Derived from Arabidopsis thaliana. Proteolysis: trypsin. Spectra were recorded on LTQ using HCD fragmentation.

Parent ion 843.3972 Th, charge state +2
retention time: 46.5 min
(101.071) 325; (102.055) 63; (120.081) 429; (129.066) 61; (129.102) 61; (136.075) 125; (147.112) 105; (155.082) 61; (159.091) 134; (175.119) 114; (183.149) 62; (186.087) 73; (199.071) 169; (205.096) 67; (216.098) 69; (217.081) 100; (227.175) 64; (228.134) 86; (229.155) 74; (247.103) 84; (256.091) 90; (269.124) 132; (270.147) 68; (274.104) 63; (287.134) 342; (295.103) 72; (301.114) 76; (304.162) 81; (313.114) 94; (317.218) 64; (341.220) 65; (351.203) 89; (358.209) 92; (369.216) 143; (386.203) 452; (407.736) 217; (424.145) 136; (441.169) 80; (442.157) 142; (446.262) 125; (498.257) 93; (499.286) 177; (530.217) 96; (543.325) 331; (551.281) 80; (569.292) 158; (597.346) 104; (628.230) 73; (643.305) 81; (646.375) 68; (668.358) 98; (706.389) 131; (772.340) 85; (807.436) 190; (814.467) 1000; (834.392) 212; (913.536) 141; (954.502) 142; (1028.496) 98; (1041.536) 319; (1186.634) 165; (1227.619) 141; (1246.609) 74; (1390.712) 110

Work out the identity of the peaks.
175.12 -> y1 | 543.33 -> y5 | 706.39 -> y6 | 807.44 -> y7 | 954.50 -> y8 | 1041.54 -> y9 | 1227.62 -> y10 | 186.09 -> b2 | 313.11 -> b4-NH3 | 441.17 -> b5-H2O | 442.16 -> b5-NH3 | 628.23 -> b6-NH3 | 101.07 -> a1 | 834.39 -> precursor-H2O^2 | 256.09 -> GSE-H2O internal | 274.10 -> GSE internal | 369.22 -> PTGL internal | 102.06 -> Imm-E | 120.08 -> Imm-F | 136.08 -> Imm-Y | 159.09 -> Imm-W

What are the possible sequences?
QGGSEWSFTYPTGLR - 0.99

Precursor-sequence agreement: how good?
Calculated m/z: 843.3995; error: -2.8 ppm.

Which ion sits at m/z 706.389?
m/z 706.389 = y6; the last 6 residues (YPTGLR), charge 1+.